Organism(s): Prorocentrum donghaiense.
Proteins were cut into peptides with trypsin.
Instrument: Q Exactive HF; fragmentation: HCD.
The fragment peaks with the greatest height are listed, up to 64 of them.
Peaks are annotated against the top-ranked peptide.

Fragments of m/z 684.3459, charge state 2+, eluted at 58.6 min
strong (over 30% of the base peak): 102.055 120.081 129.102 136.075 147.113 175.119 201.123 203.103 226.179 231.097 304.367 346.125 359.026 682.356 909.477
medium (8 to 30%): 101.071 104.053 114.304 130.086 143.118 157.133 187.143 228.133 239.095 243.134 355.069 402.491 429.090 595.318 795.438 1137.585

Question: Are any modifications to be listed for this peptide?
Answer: No reportable modification.

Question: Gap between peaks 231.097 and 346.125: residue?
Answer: Here the gap is 115.028, a match for aspartate (D) with its residue mass of 115.027.

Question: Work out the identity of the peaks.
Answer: immonium E 102.055, immonium Y 136.075, y1 175.119, internal IS 201.123, a2 203.103, internal IN 228.133, b2 231.097, b3 346.125, y5 595.318, y6 682.356, y7 795.438, y8 909.477, y10 1137.585

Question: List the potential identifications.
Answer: TEDINISGSLYR
Confidence: 0.99

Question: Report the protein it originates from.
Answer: 60S ribosomal protein L13a (PCOR1329_LOCUS33038, A0ABN9SVQ1, Prorocentrum cordatum), residues 59 to 70; it is shared, with other genes numbering 3.

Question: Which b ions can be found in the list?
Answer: b2 and b3.